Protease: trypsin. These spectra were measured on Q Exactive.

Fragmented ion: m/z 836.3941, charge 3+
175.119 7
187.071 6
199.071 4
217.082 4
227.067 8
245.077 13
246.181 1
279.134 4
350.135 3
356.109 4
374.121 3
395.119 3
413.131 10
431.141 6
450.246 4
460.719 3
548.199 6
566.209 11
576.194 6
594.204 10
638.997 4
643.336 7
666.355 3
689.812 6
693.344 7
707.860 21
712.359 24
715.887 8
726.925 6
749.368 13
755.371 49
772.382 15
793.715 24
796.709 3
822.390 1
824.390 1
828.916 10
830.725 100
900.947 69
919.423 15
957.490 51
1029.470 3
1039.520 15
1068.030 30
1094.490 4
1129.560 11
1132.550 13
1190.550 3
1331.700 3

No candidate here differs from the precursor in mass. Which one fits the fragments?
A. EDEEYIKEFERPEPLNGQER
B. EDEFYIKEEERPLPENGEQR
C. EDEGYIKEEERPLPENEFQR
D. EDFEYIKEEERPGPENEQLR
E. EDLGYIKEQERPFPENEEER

EDEGYIKEEERPLPENEFQR, candidate C. Count the b and y ions that match: 4 for A, 4 for B, 15 for C, 3 for D and 2 for E.

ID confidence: very strong
Labelled peaks: y1 = 175.119, y3 = 450.246, y7 = 919.423, y9 = 1129.560, y10++ = 643.336, y11++ = 707.860, y12++ = 772.382, y14++ = 900.947, y15++ = 957.490, b2 = 245.077, b3 = 374.121, b4 = 431.141, b5 = 594.204, b11++ = 689.812, b17++ = 1029.470, b2-H2O = 227.067, b3-H2O = 356.109, b4-H2O = 413.131, b5-H2O = 576.194, b18-NH3++ = 1094.490, a2 = 217.082, a5 = 566.209, precursor-NH3+++ = 830.725, internal EG = 187.071, internal EGY = 350.135